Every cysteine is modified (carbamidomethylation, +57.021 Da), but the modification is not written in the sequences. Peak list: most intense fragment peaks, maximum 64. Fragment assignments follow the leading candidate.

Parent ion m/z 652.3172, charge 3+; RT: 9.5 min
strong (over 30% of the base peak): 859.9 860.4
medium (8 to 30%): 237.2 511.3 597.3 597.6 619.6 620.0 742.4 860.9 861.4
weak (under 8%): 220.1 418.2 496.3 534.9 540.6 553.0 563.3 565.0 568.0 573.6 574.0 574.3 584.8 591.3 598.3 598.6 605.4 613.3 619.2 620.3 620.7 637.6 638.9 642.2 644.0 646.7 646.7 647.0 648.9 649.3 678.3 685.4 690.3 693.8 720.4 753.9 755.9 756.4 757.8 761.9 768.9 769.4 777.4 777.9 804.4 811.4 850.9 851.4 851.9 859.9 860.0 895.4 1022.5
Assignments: 720.4 [y6], 511.3 [y9++ +DAD], 753.9 [y13++], 811.4 [y14++ +D], 619.6 [y16+++ +HP], 895.4 [b16++], 597.3 [b16+++], 237.2 [y2 or b2], 859.9 [y15++ or b15++]
Top hit: VHPDKNQDDADRAQKAF
Certainty: 0.99
Other possibilities: n/a
Mods: none; Precursor mass error: +0.2 ppm; Share of listed intensity explained: 34%; Precursor neutral mass: 1953.930 Da; Residues the ladder does not order: H2-P3, K5-D8, D9-D11, R12-A16

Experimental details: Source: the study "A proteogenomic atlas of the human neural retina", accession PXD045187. The sample was taken from Homo sapiens. Proteolytic enzyme: chymotrypsin. Analysis was carried out on timsTOF Pro 2. MS2 resolution: low (0.5 m/z tolerance).